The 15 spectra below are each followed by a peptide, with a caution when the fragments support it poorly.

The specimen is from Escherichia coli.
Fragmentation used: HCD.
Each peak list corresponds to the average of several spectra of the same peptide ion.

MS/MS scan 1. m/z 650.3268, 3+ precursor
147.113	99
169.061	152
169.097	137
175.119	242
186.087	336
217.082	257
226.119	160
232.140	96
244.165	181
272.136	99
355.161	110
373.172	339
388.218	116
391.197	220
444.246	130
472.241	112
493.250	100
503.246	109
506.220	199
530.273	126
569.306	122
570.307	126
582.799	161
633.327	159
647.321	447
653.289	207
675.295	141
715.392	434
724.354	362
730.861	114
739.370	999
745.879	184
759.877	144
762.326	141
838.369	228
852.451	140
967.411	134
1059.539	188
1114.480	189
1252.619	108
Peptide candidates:
1. TDVGVPQGSQQHPAMQIR (confidence 0.90)
Share of listed intensity explained: 39%
Annotation:
* 175.119 = y1
* 715.392 = y6
* 852.451 = y7
* 1252.619 = y11
* 739.370 = y13^2+
* 217.082 = b2
* 373.172 = b4
* 472.241 = b5
* 530.273 = y4-NH3
* 730.861 = y13-NH3^2+
* 355.161 = b4-H2O
* 444.246 = a5

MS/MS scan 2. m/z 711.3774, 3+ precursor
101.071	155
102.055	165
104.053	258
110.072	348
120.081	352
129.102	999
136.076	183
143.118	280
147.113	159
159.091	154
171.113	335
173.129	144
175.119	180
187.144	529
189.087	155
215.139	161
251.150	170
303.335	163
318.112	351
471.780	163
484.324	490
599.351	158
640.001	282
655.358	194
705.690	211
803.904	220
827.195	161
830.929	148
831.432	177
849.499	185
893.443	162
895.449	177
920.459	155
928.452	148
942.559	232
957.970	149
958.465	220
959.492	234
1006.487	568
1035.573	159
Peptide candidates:
1. TIKEYADYIWHIDPVRL (confidence 0.90)
Share of listed intensity explained: 36%
Annotation:
* 484.324 = y4
* 599.351 = y5
* 849.499 = y7
* 1035.573 = y8
* 830.929 = y13^2+
* 895.449 = y14^2+
* 959.492 = y15^2+
* 640.001 = y15^3+
* 215.139 = b2
* 187.144 = a2
* 102.055 = Imm-E
* 110.072 = Imm-H
* 136.076 = Imm-Y
* 159.091 = Imm-W
* 831.432 = y13^2+ isotope

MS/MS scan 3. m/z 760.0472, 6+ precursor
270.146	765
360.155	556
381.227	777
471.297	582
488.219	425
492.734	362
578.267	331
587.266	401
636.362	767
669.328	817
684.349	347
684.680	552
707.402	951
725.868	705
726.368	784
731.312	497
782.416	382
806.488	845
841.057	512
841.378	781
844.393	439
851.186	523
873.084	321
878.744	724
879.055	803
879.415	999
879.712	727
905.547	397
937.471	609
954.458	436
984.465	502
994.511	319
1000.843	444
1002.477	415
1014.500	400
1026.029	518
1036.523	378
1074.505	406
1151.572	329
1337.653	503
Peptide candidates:
1. SSGHFASGLGTVELTVALHYVYNTPFDQLIWDVGHQAYPHK (confidence 0.90)
Share of listed intensity explained: 48%
Annotation:
* 381.227 = y3
* 937.471 = y8
* 1036.523 = y9
* 1151.572 = y10
* 1337.653 = y11
* 669.328 = y11^2+
* 725.868 = y12^2+
* 782.416 = y13^2+
* 1026.029 = y17^2+
* 684.349 = y17^3+
* 587.266 = b6
* 731.312 = b8
* 844.393 = b9
* 1002.477 = b11
* 1014.500 = b20^2+
* 726.368 = y6-NH3
* 984.465 = b11-H2O
* 492.734 = b11-H2O^2+
* 360.155 = int(PFD)
* 488.219 = int(PFDQ)
* 684.680 = y17^3+ isotope

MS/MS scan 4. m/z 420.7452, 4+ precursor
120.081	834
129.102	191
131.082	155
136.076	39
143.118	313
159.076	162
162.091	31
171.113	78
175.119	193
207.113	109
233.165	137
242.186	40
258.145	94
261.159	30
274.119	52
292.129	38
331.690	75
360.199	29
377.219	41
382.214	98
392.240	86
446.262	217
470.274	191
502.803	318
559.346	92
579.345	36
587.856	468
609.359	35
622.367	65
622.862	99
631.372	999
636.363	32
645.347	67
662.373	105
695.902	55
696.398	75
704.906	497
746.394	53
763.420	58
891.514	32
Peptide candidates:
1. TGLFSGLLKTPSFRR (confidence 0.99)
Share of listed intensity explained: 92%
Annotation:
* 175.119 = y1
* 662.373 = y5
* 331.690 = y5^2+
* 763.420 = y6
* 382.214 = y6^2+
* 891.514 = y7
* 446.262 = y7^2+
* 502.803 = y8^2+
* 559.346 = y9^2+
* 587.856 = y10^2+
* 392.240 = y10^3+
* 631.372 = y11^2+
* 704.906 = y12^2+
* 470.274 = y12^3+
* 159.076 = b2
* 645.347 = y5-NH3
* 746.394 = y6-NH3
* 579.345 = y10-NH3^2+
* 622.367 = y11-H2O^2+
* 622.862 = y11-NH3^2+
* 695.902 = y12-H2O^2+
* 696.398 = y12-NH3^2+
* 131.082 = a2
* 143.118 = int(GL-CO)
* 171.113 = int(GL)
* 233.165 = int(LF-CO)
* 242.186 = int(LK)
* 258.145 = int(SGL)
* 261.159 = int(LF)
* 274.119 = int(FSG-H2O)
* 292.129 = int(FSG)
* 120.081 = Imm-F

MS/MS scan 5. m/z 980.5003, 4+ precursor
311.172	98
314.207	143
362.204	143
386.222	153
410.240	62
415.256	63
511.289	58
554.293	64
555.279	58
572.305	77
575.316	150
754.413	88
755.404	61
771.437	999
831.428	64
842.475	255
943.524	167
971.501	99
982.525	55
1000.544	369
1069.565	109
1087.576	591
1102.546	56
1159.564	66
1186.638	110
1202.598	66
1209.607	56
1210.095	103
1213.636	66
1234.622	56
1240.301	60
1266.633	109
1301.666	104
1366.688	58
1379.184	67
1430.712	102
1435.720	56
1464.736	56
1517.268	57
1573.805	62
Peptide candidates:
1. TVLTN(+0.98)SGVLYITDDGKHIIQGPMYDVSGTAPVNVTNK (confidence 0.99)
Share of listed intensity explained: 83%
Annotation:
* 362.204 = y3
* 575.316 = y5
* 771.437 = y7
* 386.222 = y7^2+
* 842.475 = y8
* 943.524 = y9
* 1000.544 = y10
* 1087.576 = y11
* 1186.638 = y12
* 1301.666 = y13
* 1464.736 = y14
* 1213.636 = y23^2+
* 1379.184 = y26^2+
* 1435.720 = y27^2+
* 1517.268 = y28^2+
* 1573.805 = y29^2+
* 1202.598 = y34^3+
* 1240.301 = y35^3+
* 314.207 = b3
* 415.256 = b4
* 754.413 = y7-NH3
* 982.525 = y10-H2O
* 1069.565 = y11-H2O
* 755.404 = b8-H2O
* 831.428 = b16-NH3^2+
* 311.172 = int(PVN)
* 410.240 = int(PVNV)
* 511.289 = int(PVNVT)

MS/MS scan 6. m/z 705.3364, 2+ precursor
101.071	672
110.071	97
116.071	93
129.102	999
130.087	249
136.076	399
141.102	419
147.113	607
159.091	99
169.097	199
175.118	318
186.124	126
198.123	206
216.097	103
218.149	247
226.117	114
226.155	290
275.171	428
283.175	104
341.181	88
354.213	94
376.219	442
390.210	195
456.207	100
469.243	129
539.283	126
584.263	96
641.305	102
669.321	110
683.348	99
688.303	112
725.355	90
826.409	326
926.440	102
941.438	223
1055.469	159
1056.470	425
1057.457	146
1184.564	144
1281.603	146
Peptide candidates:
1. TN(+0.98)GPLN(+0.98)EQLHER (confidence 0.55)
Annotation:
* 175.118 = y1
* 926.440 = y7
* 101.071 = Imm-Q
* 110.071 = Imm-H

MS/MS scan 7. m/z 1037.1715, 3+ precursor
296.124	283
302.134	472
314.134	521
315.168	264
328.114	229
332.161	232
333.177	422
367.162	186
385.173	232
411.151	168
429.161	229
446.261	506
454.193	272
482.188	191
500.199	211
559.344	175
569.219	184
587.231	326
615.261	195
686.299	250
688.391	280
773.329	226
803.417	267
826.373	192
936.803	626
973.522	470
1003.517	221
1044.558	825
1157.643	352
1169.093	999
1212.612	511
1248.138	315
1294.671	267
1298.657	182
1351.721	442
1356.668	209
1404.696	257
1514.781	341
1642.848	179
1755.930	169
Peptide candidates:
1. SVDPN(+0.98)TASPYASYLQYGHIAGIDEILEGK (confidence 0.99)
Share of listed intensity explained: 83%
Annotation:
* 333.177 = y3
* 446.261 = y4
* 559.344 = y5
* 688.391 = y6
* 803.417 = y7
* 973.522 = y9
* 1044.558 = y10
* 1157.643 = y11
* 1351.721 = y13
* 1514.781 = y14
* 1642.848 = y15
* 1755.930 = y16
* 1003.517 = y18^2+
* 1169.093 = y21^2+
* 1212.612 = y22^2+
* 1248.138 = y23^2+
* 1298.657 = y24^2+
* 1404.696 = y26^2+
* 936.803 = y26^3+
* 302.134 = b3
* 615.261 = b6
* 686.299 = b7
* 773.329 = b8
* 315.168 = y3-H2O
* 296.124 = int(PN(+0.98)T-H2O)
* 314.134 = int(PN(+0.98)T)
* 328.114 = int(DPN(+0.98))
* 332.161 = int(PYA)
* 385.173 = int(PN(+0.98)TA)
* 429.161 = int(DPN(+0.98)T)

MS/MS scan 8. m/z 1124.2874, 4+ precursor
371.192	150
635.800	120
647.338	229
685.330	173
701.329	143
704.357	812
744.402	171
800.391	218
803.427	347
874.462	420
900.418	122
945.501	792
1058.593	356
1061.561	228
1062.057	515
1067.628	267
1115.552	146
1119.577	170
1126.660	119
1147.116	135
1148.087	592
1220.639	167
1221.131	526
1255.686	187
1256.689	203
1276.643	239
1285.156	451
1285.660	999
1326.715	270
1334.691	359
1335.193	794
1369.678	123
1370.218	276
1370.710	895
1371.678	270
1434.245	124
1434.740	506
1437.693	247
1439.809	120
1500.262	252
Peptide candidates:
1. TPGREDKEDEIVTEEANSNTEEGLTQLATN(+0.98)YIAAVGGTDNLK (confidence 0.35)
2. TPGREDKEDEIVTEEANSN(+0.98)TEEGLTQLATNYIAAVGGTDNLK (confidence 0.30)
3. TPGREDKEDEIVTEEAN(+0.98)SNTEEGLTQLATNYIAAVGGTDNLK (confidence 0.25)
Annotation for the first candidate:
* 647.338 = y6
* 704.357 = y7
* 803.427 = y8
* 874.462 = y9
* 945.501 = y10
* 1058.593 = y11
* 635.800 = b11^2+
* 1369.678 = b12
* 685.330 = b12^2+
* 800.391 = b14^2+
* 900.418 = b16^2+

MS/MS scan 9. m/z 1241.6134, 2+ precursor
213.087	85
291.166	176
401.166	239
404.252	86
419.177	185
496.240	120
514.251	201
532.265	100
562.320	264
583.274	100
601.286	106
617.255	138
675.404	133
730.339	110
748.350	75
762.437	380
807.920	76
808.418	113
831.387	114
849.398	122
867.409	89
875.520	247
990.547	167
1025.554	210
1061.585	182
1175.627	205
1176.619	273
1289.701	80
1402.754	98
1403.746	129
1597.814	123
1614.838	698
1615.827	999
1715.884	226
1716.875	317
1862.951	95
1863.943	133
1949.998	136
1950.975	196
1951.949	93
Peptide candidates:
1. STETLSFTPDNIN(+0.98)ADISLGTLSGK (confidence 0.90)
2. STETLSFTPDN(+0.98)INADISLGTLSGK (confidence 0.10)
Share of listed intensity explained: 69%
Annotation for the first candidate:
* 291.166 = y3
* 404.252 = y4
* 562.320 = y6
* 675.404 = y7
* 762.437 = y8
* 875.520 = y9
* 990.547 = y10
* 1061.585 = y11
* 1176.619 = y12
* 1289.701 = y13
* 1403.746 = y14
* 1615.827 = y16
* 808.418 = y16^2+
* 1716.875 = y17
* 1863.943 = y18
* 1950.975 = y19
* 419.177 = b4
* 532.265 = b5
* 867.409 = b8
* 1597.814 = y16-H2O
* 401.166 = b4-H2O
* 514.251 = b5-H2O
* 601.286 = b6-H2O
* 748.350 = b7-H2O
* 849.398 = b8-H2O
* 213.087 = int(PD)
* 1951.949 = y19 isotope

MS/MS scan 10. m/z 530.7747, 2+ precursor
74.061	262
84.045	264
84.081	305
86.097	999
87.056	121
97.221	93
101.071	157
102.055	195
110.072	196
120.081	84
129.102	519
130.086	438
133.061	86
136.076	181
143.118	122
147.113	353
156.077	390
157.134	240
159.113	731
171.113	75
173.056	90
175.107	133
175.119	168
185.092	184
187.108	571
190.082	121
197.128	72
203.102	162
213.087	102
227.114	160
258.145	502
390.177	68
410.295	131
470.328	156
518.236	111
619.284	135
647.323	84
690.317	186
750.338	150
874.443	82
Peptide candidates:
1. SVALATGAYAH (confidence 0.99)
Share of listed intensity explained: 52%
Annotation:
* 156.077 = y1
* 227.114 = y2
* 390.177 = y3
* 518.236 = y5
* 619.284 = y6
* 690.317 = y7
* 874.443 = y9
* 187.108 = b2
* 258.145 = b3
* 159.113 = a2
* 143.118 = int(VA-CO)
* 171.113 = int(VA)
* 74.061 = Imm-T
* 86.097 = Imm-L/I
* 110.072 = Imm-H
* 136.076 = Imm-Y

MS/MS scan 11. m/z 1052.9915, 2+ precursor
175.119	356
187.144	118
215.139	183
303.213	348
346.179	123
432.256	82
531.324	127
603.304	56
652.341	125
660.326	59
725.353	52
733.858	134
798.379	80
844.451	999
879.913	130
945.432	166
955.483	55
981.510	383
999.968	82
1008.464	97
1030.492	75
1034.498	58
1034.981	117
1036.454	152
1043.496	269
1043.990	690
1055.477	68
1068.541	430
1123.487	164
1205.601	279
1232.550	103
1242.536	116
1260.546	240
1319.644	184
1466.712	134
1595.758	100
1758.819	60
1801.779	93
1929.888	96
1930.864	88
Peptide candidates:
1. TLMYEFN(+0.98)HSHPSEVEKR (confidence 0.99)
Share of listed intensity explained: 59%
Annotation:
* 175.119 = y1
* 303.213 = y2
* 432.256 = y3
* 531.324 = y4
* 844.451 = y7
* 981.510 = y8
* 1068.541 = y9
* 1205.601 = y10
* 603.304 = y10^2+
* 215.139 = b2
* 346.179 = b3
* 1930.864 = b16
* 725.353 = y12-H2O^2+
* 187.144 = a2
* 1043.990 = precursor-H2O^2+

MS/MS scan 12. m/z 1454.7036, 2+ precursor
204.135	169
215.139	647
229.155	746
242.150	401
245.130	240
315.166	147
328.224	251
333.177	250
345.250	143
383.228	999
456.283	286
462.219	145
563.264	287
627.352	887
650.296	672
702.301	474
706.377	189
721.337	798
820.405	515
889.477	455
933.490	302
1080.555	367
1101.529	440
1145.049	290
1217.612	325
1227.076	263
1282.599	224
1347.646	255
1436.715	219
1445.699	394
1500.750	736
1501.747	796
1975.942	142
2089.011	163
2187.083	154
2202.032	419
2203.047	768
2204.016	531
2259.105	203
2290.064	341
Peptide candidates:
1. TLLQYSPSSTN(+0.98)SQPWHFIVASTEEGK (confidence 0.98)
Share of listed intensity explained: 66%
Annotation:
* 204.135 = y2
* 333.177 = y3
* 462.219 = y4
* 563.264 = y5
* 650.296 = y6
* 721.337 = y7
* 820.405 = y8
* 933.490 = y9
* 1080.555 = y10
* 1217.612 = y11
* 1500.750 = y13
* 2203.047 = y20
* 2290.064 = y21
* 1227.076 = y22^2+
* 1347.646 = y24^2+
* 215.139 = b2
* 328.224 = b3
* 456.283 = b4
* 706.377 = b6
* 1975.942 = b17
* 2089.011 = b18
* 2259.105 = b20
* 315.166 = y3-H2O
* 1282.599 = y23-NH3^2+
* 1445.699 = precursor-H2O^2+
* 242.150 = int(LQ)
* 1501.747 = y13 isotope
* 2204.016 = y20 isotope

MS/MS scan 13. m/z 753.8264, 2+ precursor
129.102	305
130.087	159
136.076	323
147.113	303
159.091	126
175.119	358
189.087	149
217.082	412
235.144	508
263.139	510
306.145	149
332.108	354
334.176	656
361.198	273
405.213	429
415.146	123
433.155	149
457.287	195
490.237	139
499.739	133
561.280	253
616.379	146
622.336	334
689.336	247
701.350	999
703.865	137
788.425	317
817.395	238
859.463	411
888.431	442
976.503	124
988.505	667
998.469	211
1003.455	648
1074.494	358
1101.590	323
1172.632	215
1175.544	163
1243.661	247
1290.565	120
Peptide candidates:
1. TDDTAN(+0.98)AQQAEWR (confidence 0.99)
Share of listed intensity explained: 37%
Annotation:
* 175.119 = y1
* 361.198 = y2
* 490.237 = y3
* 561.280 = y4
* 689.336 = y5
* 817.395 = y6
* 888.431 = y7
* 1003.455 = y8
* 1074.494 = y9
* 1175.544 = y10
* 1290.565 = y11
* 217.082 = b2
* 332.108 = b3
* 433.155 = b4
* 415.146 = b4-H2O
* 189.087 = a2
* 159.091 = Imm-W

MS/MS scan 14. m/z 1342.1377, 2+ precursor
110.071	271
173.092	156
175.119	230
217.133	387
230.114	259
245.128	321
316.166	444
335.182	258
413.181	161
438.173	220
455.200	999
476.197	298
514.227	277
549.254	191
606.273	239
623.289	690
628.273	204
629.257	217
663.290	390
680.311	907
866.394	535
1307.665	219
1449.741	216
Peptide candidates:
1. TAGSSGANPFAC(+57.02)IAAGIASLWGPAHGGAN (confidence 0.90)
Share of listed intensity explained: 87%
Annotation:
* 455.200 = y5
* 623.289 = y7
* 680.311 = y8
* 866.394 = y9
* 1307.665 = y14
* 1449.741 = y16
* 173.092 = b2
* 230.114 = b3
* 438.173 = y5-NH3
* 663.290 = y8-NH3
* 514.227 = b7-H2O
* 628.273 = b8-H2O
* 629.257 = b8-NH3
* 217.133 = int(PF-CO)
* 245.128 = int(PF)
* 316.166 = int(PFA)
* 476.197 = int(PFAC(+57.02))
* 110.071 = Imm-H

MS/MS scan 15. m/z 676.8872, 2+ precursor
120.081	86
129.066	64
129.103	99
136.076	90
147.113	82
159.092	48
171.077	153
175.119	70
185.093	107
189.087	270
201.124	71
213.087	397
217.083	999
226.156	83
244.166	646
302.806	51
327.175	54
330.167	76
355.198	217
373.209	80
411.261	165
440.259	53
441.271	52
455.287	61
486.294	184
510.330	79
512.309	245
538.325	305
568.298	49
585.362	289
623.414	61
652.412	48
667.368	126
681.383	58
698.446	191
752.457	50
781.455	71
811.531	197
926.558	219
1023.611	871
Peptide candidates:
1. TDIPDLIVLEPK (confidence 0.99)
Share of listed intensity explained: 80%
Annotation:
* 147.113 = y1
* 244.166 = y2
* 373.209 = y3
* 486.294 = y4
* 585.362 = y5
* 698.446 = y6
* 811.531 = y7
* 926.558 = y8
* 1023.611 = y9
* 512.309 = y9^2+
* 217.083 = b2
* 330.167 = b3
* 129.103 = y1-H2O
* 226.156 = y2-H2O
* 355.198 = y3-H2O
* 189.087 = a2
* 185.093 = int(PD-CO)
* 213.087 = int(PD)
* 441.271 = int(DLIV)
* 455.287 = int(IVLE)
* 538.325 = int(PDLIV)